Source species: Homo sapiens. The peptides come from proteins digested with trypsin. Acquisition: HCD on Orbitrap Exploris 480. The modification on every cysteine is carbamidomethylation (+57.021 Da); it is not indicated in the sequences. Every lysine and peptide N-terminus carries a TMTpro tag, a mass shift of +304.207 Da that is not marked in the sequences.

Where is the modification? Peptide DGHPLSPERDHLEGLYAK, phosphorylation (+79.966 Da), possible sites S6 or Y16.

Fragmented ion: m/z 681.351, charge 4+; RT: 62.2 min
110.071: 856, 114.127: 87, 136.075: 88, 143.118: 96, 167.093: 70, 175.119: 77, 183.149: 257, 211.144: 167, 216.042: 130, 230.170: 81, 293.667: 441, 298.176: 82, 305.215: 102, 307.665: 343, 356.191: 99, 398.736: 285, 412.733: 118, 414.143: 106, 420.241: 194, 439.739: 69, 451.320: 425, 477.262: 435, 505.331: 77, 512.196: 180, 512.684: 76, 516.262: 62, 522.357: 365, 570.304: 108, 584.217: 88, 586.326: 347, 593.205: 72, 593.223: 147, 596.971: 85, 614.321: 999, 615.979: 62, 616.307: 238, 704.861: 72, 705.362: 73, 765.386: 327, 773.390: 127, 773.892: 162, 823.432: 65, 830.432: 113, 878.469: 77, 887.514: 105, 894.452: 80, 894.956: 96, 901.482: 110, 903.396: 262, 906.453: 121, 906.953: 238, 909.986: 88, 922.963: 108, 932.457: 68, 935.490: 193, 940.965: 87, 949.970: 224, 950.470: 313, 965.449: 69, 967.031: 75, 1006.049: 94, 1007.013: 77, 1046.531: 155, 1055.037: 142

The site of modification is Y16; the peptide is DGHPLSPERDHLEGLY[+79.9663]AK. y3 at 765.386, b11^2+ at 773.390 and y5 at 935.490 can be explained by Y16 but not by S6.

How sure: very high, 99%
Fragment ions: y1 = 451.320 | y2 = 522.357 | y3 = 765.386 | y4 = 878.469 | y4^2+ = 439.739 | y5 = 935.490 | y12^2+ = 906.453 | y13^2+ = 949.970 | y15^2+ = 1055.037 | b1 = 420.241 | b2 = 477.262 | b3 = 614.321 | b3^2+ = 307.665 | b4^2+ = 356.191 | b5^2+ = 412.733 | b10^2+ = 704.861 | b11^2+ = 773.390 | b13^2+ = 894.452 | b14^2+ = 922.963 | y2-17 = 505.331 | y6-18 = 1046.531 | y13-18^2+ = 940.965 | a3 = 586.326 | internal PL-28 = 183.149 | internal PL = 211.144 | internal PLS = 298.176 | internal GLY[+79.9663] = 414.143 | imm(H) = 110.071 | imm(Y) = 136.075 | imm(Y(ph)) = 216.042 | whole tag = 305.215 | b10^2+ isotope = 705.362 | b11^2+ isotope = 773.892 | b13^2+ isotope = 894.956 | y12^2+ isotope = 906.953 | y13^2+ isotope = 950.470